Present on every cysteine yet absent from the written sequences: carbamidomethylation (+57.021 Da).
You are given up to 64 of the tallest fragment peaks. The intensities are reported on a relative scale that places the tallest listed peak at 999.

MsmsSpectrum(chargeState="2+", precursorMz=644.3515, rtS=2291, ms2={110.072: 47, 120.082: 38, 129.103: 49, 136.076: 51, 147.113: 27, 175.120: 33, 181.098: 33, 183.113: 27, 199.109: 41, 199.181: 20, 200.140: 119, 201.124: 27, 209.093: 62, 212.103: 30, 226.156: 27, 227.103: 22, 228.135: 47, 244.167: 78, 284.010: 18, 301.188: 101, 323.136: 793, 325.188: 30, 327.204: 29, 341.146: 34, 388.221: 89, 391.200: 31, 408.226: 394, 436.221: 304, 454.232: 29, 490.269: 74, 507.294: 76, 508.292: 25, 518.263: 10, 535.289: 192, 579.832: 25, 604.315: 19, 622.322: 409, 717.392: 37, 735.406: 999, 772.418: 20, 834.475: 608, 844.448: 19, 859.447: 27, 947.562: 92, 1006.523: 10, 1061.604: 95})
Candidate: EPNLVISFSGPK
Confidence: 0.99
Calculated monoisotopic mass: 1286.6871 Da
Mass error: +1.1 ppm
Intensity explained: 84%
Bond coverage: 11 of 11
From protein: Autophagy-related protein 2 homolog B (ATG2B, Q96BY7)
Protein's organism: Homo sapiens
Observed mass: 1286.688 Da
Ions assigned:
mz,ion
120.082,imm(F)
129.103,y1-H2O
147.113,y1
183.113,internal IS-H2O
199.109,a2
200.140,internal NL-CO
201.124,internal IS
209.093,b2-H2O
212.103,internal PN
226.156,y2-H2O
227.103,b2
228.135,internal NL
244.167,y2
301.188,y3
323.136,b3-H2O
325.188,internal PNL
327.204,internal NLV
341.146,b3
388.221,y4
436.221,b4-H2O
454.232,b4
518.263,y5-NH3
535.289,y5
579.832,y11 2+
604.315,y6-H2O
622.322,y6
717.392,y7-H2O
735.406,y7
834.475,y8
947.562,y9
1061.604,y10

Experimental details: Species sampled: Homo sapiens. Enzymatic digestion was performed using trypsin. Frag. method: HCD.